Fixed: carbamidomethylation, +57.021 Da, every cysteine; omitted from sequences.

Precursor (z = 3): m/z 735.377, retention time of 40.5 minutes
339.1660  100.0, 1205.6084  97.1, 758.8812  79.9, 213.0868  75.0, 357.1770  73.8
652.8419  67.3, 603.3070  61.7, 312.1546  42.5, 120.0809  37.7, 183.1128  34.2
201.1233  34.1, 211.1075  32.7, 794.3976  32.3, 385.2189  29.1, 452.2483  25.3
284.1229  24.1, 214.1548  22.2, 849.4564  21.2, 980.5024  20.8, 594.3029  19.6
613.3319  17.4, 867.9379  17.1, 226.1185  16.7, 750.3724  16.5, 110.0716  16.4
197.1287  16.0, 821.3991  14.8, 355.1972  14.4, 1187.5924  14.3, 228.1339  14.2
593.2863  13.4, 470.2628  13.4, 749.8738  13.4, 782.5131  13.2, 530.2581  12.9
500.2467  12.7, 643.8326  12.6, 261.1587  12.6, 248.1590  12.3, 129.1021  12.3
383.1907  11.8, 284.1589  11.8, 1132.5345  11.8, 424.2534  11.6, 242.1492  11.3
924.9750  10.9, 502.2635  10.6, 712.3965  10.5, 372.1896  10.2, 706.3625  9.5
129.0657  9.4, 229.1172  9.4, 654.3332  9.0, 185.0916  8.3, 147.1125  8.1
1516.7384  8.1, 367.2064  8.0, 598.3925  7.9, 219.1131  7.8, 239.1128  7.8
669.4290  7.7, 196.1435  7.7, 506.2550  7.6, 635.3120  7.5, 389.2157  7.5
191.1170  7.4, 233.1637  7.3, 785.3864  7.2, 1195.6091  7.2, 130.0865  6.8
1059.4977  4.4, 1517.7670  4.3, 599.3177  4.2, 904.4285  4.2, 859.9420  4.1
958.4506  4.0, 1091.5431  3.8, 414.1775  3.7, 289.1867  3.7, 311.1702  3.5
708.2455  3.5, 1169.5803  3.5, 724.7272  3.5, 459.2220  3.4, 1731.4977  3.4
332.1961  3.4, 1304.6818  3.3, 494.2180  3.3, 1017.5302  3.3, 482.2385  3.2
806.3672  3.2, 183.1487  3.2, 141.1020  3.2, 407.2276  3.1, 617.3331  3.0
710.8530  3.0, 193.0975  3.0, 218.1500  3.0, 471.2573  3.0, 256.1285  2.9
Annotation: 147.1125 y1 +K, 248.1590 y2 +T, 385.2189 y3 +H, 500.2467 y4 +D, 613.3319 y5 +I, 712.3965 y6 +V, 849.4564 y7 +H, 980.5024 y8 +M, 1205.6084 y10 +PQ, 603.3070 y10++, 1304.6818 y11 +V, 652.8419 y11++, 1516.7384 y13 +PD, 758.8812 y13++, 794.3976 y14++ +A, 867.9379 y15++ +F, 229.1172 b2 +EV, 357.1770 b3 +Q, 470.2628 b4 +I, 617.3331 b5 +F, 129.1021 y1-H2O, 130.0865 y1-NH3, 367.2064 y3-H2O, 482.2385 y4-H2O, 1091.5431 y9-NH3, 1187.5924 y10-H2O, 594.3029 y10-H2O++, 643.8326 y11-H2O++, 749.8738 y13-H2O++, 750.3724 y13-NH3++, 785.3864 y14-H2O++, 211.1075 b2-H2O, 339.1660 b3-H2O, 452.2483 b4-H2O, 599.3177 b5-H2O, 201.1233 a2, 185.0916 internal PD-CO, 191.1170 internal FA-CO, 197.1287 internal VP, 213.0868 internal PD, 214.1548 internal QI-CO, 219.1131 internal FA, 226.1185 internal PQ, 228.1339 internal VQ, 233.1637 internal IF-CO, 239.1128 internal HT, 242.1492 internal QI, 261.1587 internal IF, 284.1229 internal APD, 312.1546 internal PDV, 332.1961 internal IFA, 383.1907 internal APDV, 389.2157 internal QIF, 494.2180 internal PQMH, 593.2863 internal PQMHV, 110.0716 imm. H, 120.0809 imm. F
Proposed sequence: EVQIFAPDVPQMHVIDHTK
Chance of being right: 0.99
Alternative assignments: none
Elemental formula: C99H154N26O29S; Calculated monoisotopic mass: 2203.1096 Da; Source protein: Glutamine amidotransferase-like class 1 domain-containing protein 3, mitochondrial (GATD3, P0DPI2); Position in protein: 76-94; Protein's organism: Homo sapiens

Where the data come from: Biological source: Homo sapiens. Fragmentation = HCD.